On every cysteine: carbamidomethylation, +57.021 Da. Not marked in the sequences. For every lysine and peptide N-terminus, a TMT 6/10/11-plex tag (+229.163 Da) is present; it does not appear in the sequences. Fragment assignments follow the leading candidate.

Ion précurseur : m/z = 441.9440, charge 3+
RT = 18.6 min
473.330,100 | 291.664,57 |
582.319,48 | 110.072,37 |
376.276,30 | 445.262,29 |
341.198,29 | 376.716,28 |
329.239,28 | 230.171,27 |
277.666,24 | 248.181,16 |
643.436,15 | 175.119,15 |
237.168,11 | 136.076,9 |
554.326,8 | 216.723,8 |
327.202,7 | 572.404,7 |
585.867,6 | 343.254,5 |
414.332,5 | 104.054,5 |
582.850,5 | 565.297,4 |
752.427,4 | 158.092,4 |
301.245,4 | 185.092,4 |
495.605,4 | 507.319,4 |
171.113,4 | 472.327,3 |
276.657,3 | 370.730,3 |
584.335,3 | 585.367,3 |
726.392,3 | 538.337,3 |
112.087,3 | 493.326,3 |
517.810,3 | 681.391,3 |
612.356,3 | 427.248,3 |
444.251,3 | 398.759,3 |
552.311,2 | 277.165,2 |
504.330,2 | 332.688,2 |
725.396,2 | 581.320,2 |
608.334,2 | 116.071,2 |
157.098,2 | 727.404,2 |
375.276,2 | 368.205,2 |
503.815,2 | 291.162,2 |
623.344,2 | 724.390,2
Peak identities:
mz,ion
110.072,H immonium
171.113,VA internal
230.171,cleaved tag
237.168,y2++
291.664,b3++
332.688,b4-NH3++
341.198,b4++
368.205,b5-NH3++
376.276,y1
376.716,b5++
427.248,b2-H2O
445.262,b2
473.330,y2
554.326,a3
565.297,b3-NH3
572.404,y3
582.319,b3
643.436,y4
681.391,b4
752.427,b5
Top hit: TNHVAVPK - confident, 99%
Monoisotopic mass: 1322.8076 Da
Backbone bonds with an ion: 6 of 7
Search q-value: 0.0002
Order taken from the database: T1-N2

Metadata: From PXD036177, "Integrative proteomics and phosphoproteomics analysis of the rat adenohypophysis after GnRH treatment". The sample was taken from Rattus norvegicus. Sample details: material: adenohypophysis; multiplexed conditions: negative control and GnRH (gonadorelin) treated. Proteolysis was carried out with trypsin. Tandem mass spectra were obtained on Q Exactive HF by means of HCD fragmentation.